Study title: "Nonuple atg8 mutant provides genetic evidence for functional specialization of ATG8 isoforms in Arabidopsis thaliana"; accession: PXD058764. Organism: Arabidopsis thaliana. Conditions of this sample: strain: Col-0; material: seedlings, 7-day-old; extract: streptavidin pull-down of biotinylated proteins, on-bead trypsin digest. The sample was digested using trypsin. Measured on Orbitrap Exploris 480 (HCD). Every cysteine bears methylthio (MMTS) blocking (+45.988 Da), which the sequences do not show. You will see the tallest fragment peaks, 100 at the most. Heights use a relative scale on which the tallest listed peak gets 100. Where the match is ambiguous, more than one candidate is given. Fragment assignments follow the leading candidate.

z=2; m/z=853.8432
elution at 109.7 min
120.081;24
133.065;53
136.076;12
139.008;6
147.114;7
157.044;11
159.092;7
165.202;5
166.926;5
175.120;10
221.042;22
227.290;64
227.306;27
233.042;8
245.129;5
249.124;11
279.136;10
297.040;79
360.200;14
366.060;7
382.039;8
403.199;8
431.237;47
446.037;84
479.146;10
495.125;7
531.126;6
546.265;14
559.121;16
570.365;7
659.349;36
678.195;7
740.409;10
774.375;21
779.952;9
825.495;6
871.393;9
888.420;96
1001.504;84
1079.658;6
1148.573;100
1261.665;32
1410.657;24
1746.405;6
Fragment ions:
y1	175.120
y4	360.200
y5	431.237
y6	546.265
y7	659.349
y8	774.375
y9	888.420
y10	1001.504
y11	1148.573
y12	1261.665
y13	1410.657
b2	297.040
b3	446.037
b4	559.121
y9-NH3	871.393
b2-CH4SO	233.042
b3-CH4SO	382.039
b4-CH4SO	495.125
a4	531.126
Imm-F	120.081
Matches:
1. M(ox)CCLFINDLDAGAGR (0.99)
Modifications: oxidation on M1; Formula: C68H111N19O22S5; Matched intensity: 69%; Bonds covered: 11 of 14; Residues the ladder does not order: M1-C2, G12-G14